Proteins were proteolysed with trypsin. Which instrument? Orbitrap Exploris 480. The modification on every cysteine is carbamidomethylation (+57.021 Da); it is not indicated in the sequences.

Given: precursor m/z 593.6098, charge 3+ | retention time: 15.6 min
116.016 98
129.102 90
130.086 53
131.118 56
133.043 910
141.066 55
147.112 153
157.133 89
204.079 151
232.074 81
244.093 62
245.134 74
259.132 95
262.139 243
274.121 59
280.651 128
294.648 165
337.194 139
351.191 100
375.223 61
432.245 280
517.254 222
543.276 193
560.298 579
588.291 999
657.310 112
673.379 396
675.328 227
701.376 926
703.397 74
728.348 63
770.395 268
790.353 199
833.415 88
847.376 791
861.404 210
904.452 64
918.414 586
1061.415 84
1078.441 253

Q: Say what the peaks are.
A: 588.291 -> b(5), 701.376 -> b(6), 133.043 -> immonium C(cam), 847.376 -> y(8), 918.414 -> y(9), 560.298 -> y(5), 673.379 -> a(6), 432.245 -> y(4), 1078.441 -> y(10), 262.139 -> y(2), 675.328 -> y(6), 517.254 -> b(4), 861.404 -> b(7), 790.353 -> y(7), 543.276 -> y(5)-NH3, 294.648 -> b(5)++, 147.112 -> y(1), 204.079 -> internal-CA-CO, 280.651 -> y(5)++, 657.310 -> y(6)-H2O, 351.191 -> b(6)++, 259.132 -> b(4)++, 129.102 -> y(1)-H2O, 833.415 -> a(7), 1061.415 -> y(10)-NH3, 232.074 -> internal-CA, 244.093 -> internal-DQ, 375.223 -> y(3), 274.121 -> internal-LC, 130.086 -> y(1)-NH3

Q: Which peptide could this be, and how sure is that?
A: SRLCALCAGDDQGLDK, probability 0.99